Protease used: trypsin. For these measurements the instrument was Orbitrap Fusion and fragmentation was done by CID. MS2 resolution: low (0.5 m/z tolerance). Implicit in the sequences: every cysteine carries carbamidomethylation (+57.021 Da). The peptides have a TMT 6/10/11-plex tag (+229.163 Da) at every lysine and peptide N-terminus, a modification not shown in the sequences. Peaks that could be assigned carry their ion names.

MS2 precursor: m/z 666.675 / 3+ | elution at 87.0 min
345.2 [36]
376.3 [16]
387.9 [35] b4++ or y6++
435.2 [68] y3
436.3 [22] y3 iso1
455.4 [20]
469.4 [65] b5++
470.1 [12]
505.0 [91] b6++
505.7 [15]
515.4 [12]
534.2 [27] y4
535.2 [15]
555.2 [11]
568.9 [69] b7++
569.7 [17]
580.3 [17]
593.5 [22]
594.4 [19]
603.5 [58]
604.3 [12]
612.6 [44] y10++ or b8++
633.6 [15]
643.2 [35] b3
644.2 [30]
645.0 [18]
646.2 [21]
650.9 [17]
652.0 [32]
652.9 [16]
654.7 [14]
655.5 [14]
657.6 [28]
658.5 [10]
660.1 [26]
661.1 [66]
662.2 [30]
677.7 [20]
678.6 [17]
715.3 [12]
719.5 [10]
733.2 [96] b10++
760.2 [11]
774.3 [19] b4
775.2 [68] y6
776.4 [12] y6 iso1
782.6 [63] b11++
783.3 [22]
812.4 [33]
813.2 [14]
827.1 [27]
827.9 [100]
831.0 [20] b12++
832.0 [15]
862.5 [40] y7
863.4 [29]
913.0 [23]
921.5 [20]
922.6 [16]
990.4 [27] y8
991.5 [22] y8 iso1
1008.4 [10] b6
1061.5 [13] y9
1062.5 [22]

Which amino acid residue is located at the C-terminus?
It is arginine (R).

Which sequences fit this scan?
FEHMYAQSLQVPYR (confidence 99%)